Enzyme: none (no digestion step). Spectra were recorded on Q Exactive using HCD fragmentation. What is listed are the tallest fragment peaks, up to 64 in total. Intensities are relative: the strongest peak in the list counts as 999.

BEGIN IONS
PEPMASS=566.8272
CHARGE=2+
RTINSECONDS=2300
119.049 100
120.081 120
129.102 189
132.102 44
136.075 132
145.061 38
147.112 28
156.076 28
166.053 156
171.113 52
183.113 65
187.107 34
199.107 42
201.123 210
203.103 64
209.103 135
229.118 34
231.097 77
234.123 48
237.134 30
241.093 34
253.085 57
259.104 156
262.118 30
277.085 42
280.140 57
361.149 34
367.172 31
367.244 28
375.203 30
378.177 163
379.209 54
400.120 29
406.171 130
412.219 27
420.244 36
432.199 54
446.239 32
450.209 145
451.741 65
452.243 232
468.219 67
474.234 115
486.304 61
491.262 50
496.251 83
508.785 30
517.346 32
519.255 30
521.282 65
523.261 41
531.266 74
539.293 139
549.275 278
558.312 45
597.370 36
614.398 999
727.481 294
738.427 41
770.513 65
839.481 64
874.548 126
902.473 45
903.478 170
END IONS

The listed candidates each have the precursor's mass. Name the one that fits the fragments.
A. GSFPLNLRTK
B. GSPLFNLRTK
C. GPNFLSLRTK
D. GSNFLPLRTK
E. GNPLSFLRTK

Answer D: GSNFLPLRTK. Compare the matched b and y ions: 3 for A, 3 for B, 2 for C, 9 for D and 2 for E.

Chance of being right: 0.99
Peak labels: 147.112 -> y1 | 517.346 -> y4 | 614.398 -> y5 | 727.481 -> y6 | 874.548 -> y7 | 145.061 -> b2 | 259.104 -> b3 | 406.171 -> b4 | 519.255 -> b5 | 129.102 -> y1-18 | 597.370 -> y5-17 | 241.093 -> b3-18 | 378.177 -> a4 | 491.262 -> a5 | 558.312 -> precursor-17(2+) | 367.244 -> int(PLR) | 375.203 -> int(NFL) | 120.081 -> immonium F